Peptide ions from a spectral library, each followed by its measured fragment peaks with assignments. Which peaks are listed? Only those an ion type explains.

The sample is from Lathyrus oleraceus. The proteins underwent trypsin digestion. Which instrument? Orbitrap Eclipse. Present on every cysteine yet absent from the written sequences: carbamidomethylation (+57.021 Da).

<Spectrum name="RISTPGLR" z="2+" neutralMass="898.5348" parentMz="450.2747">
<m_z>86.10 112.09 157.11 158.09 175.12 425.25 441.26 441.76 442.28 458.27 595.32 612.35 630.36 697.43 725.43 743.44</m_z>
<rel>468 91 133 193 649 181 129 1000 143 192 88 408 297 339 222 296</rel>
<annotation>"L/I immonium" "R-NH3 immonium" "y1-H2O" "y1-NH3" "y1" "y4-NH3" "p-H2O 2+" "p-NH3 2+" "y4" "b4" "b6-NH3" "b6" "y6" "a7" "b7" "y7"</annotation>
</Spectrum>
Certainty: very high

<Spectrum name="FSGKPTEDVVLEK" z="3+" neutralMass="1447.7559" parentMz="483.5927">
<m_z>120.08 129.10 130.09 147.11 186.12 207.11 235.11 258.15 273.16 276.16 389.24 443.18 488.31 515.28 542.25 579.33 587.38 641.32 651.35 702.40 831.45 862.40 932.50 1011.54 1029.55</m_z>
<rel>1000 485 64 87 123 138 36 71 37 71 112 84 117 165 86 39 50 83 107 62 57 57 81 42 454</rel>
<annotation>"F immonium" "y1-H2O" "y1-NH3" "y1" "internal GK" "a2" "b2" "y2-H2O" "internal SGK" "y2" "y3" "internal PTED" "y4" "y9 2+" "internal PTEDV" "y10 2+" "y5" "internal PTEDVV" "y12 2+" "y6" "y7" "b8" "y8" "y9-H2O" "y9"</annotation>
</Spectrum>
Certainty: very high

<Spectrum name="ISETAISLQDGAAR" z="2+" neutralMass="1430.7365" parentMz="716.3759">
<m_z>173.13 175.12 183.11 201.12 300.12 312.15 318.13 374.21 389.17 431.21 474.25 484.24 489.24 502.25 617.30 730.38 817.42 930.50 1001.54 1102.58 1231.62 1318.66</m_z>
<rel>66 73 52 66 76 75 68 213 115 35 51 98 91 91 190 183 1000 552 316 203 56 70</rel>
<annotation>"a2" "y1" "b2-H2O" "b2" "internal SET-H2O" "b3-H2O" "internal SET" "y4" "internal SETA" "b4" "a5" "b5-H2O" "y5" "b5" "y6" "y7" "y8" "y9" "y10" "y11" "y12" "y13"</annotation>
</Spectrum>
Certainty: very high

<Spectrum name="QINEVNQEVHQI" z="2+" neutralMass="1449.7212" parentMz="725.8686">
<m_z>214.15 242.15 244.09 266.12 339.17 397.22 468.21 471.22 496.29 587.29 625.33 651.32 716.86 850.40 867.43 966.50 1209.59</m_z>
<rel>1000 371 469 182 593 809 465 209 267 228 176 173 725 242 870 541 716</rel>
<annotation>"a2" "b2" "internal NE" "internal HQ" "b3-NH3" "y3" "b4-NH3" "internal EVNQ" "y4" "b10-H2O 2+" "y5" "b11-H2O 2+" "p-H2O 2+" "y7-NH3" "y7" "y8" "y10"</annotation>
</Spectrum>
Certainty: very high

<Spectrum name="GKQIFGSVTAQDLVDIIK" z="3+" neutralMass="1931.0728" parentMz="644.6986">
<m_z>120.08 129.10 147.11 186.12 201.12 260.20 328.19 373.28 427.27 443.21 463.27 488.31 574.34 587.38 700.46 718.39 815.49 817.46 900.49 926.52 943.54 1014.58 1115.63</m_z>
<rel>450 448 182 273 206 230 192 167 194 229 207 434 193 450 358 258 1000 309 161 514 605 463 309</rel>
<annotation>"F immonium" "y1-H2O" "y1" "b2" "internal VT" "y2" "internal DLV" "y3" "b4" "internal DLVD" "y8-H2O 2+" "y4" "b5" "y5" "y6" "b7" "y7" "b8" "b9-H2O" "y8-NH3" "y8" "y9" "y10"</annotation>
</Spectrum>
Certainty: very high

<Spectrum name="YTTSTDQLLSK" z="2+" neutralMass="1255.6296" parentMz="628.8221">
<m_z>129.10 136.08 234.14 237.12 247.11 265.12 348.16 588.37 703.40 804.45 891.48 992.53 1093.57</m_z>
<rel>297 981 275 661 229 282 156 154 167 337 652 1000 208</rel>
<annotation>"y1-H2O" "Y immonium" "y2" "a2" "b2-H2O" "b2" "b3-H2O" "y5" "y6" "y7" "y8" "y9" "y10"</annotation>
</Spectrum>
Certainty: very high